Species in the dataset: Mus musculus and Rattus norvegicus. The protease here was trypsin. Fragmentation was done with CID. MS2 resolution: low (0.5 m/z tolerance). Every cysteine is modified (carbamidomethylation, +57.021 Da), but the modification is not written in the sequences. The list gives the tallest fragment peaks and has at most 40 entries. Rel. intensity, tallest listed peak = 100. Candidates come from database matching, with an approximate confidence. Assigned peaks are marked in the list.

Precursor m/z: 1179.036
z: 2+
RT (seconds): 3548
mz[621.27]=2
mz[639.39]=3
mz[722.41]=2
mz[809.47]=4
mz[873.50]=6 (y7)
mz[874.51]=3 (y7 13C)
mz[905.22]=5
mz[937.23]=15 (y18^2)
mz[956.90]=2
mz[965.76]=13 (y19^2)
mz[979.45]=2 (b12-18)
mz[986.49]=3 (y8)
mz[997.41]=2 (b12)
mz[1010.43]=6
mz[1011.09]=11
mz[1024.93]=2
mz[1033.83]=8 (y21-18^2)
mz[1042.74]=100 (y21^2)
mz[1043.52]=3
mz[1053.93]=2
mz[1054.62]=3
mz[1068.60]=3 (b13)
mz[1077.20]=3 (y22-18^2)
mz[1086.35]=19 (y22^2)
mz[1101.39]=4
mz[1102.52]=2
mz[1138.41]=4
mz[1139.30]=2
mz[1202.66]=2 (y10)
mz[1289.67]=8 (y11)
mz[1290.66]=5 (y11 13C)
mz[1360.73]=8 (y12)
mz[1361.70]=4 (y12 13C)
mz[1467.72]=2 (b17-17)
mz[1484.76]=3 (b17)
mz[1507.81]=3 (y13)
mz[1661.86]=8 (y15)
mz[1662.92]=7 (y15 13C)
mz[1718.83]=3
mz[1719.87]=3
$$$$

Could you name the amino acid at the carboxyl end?
Arginine, symbol R.

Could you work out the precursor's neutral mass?
2356.057 Da [(m/z − 1.00728) × 2].

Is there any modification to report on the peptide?
Yes, this peptide carries oxidation on M19.

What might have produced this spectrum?
DASPGGPGGPGFASTDISM(ox)YTLSR
Posterior probability: 0.99
Also possible: none